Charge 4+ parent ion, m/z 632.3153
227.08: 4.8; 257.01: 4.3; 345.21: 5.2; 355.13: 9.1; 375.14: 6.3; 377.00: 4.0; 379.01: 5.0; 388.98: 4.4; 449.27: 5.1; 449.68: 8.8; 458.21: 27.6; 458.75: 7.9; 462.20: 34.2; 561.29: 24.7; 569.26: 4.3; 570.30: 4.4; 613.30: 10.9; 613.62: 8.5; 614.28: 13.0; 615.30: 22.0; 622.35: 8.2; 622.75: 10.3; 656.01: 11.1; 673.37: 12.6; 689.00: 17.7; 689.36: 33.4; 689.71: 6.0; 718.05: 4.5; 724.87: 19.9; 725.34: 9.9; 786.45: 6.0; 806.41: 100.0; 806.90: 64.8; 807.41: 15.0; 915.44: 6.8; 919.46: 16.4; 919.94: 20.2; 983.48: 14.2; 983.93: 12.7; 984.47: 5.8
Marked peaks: 375.14 -> y3 +AER | 462.20 -> y4 +S | 561.29 -> y5 +V | 345.21 -> y6²⁺ +Q | 915.44 -> y8 +PE | 458.21 -> y8²⁺ | 724.87 -> b14²⁺ | 806.41 -> b15²⁺ +Y | 919.94 -> b17²⁺ +PE | 613.30 -> b17³⁺ | 983.48 -> b18²⁺ +Q | 656.01 -> b18³⁺
Ranked matches:
1. DLAMHVAASRPEVAYPEQVSAER - 0.90
Modified residues: none; Theoretical neutral mass: 2525.2333 Da; Error: -0.5 ppm; Share of listed intensity explained: 46%; Backbone bonds with an ion: 6 of 22

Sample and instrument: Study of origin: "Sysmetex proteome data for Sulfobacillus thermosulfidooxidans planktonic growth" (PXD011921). The sample: organism: Sulfobacillus thermosulfidooxidans; strain: DSM 9293; genome: GCF_900176145.1; material: planktonic cells. Proteolytic enzyme: trypsin. The instrument used was LTQ Orbitrap Elite. MS2 resolution: low (0.5 m/z tolerance).